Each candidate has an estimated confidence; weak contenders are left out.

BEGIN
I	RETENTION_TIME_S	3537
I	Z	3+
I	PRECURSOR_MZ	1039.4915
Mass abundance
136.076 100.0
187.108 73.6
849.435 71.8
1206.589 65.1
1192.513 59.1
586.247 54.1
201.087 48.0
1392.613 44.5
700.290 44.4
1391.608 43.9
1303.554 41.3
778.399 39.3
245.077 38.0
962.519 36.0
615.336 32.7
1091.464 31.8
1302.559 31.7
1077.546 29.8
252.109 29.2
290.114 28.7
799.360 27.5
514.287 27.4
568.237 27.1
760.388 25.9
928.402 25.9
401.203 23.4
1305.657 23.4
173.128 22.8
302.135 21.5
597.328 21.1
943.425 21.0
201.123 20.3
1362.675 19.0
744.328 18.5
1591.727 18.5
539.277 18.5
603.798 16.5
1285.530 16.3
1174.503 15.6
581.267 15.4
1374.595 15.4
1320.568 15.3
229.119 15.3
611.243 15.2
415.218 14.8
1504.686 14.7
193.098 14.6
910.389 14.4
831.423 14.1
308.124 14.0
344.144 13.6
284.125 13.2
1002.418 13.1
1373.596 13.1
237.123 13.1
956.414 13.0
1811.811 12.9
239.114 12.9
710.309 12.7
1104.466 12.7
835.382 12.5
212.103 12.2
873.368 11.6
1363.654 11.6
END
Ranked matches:
1) VDK[+58.0055]LTYALDEVGYSIAQTYEVNHTEEA (prob. 0.70)
What each peak is:
136.076: immonium Y
173.128: internal SI-CO
187.108: a2
201.087: y2-H2O
201.123: internal SI
229.119: internal LD
239.114: internal HT
245.077: internal DE
252.109: internal NH
290.114: internal GYS-H2O
302.135: internal DK[+58.0055]
308.124: internal GYS
344.144: internal DEV
401.203: b3
415.218: internal DK[+58.0055]L
514.287: b4
539.277: b9++
568.237: y5-H2O
586.247: y5
597.328: b5-H2O
603.798: b10++
615.336: b5
700.290: y6
760.388: b6-H2O
778.399: b6
799.360: y7
831.423: b7-H2O
849.435: b7
910.389: y8-H2O
928.402: y8
962.519: b8
1077.546: b9
1091.464: y9
1174.503: y10-H2O
1192.513: y10
1206.589: b10
1302.559: y11-H2O
1303.554: y11-NH3
1305.657: b11
1320.568: y11
1362.675: b12
1373.596: y12-H2O
1374.595: y12-H2O isotope
1391.608: y12
1392.613: y12 isotope
1504.686: y13
1591.727: y14
1811.811: y16

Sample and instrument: organism=Prevotella intermedia ATCC 25611 = DSM 20706. Experimental condition: strain: ATCC 25611. The peptides come from proteins digested with trypsin. The instrument was Orbitrap Fusion Lumos.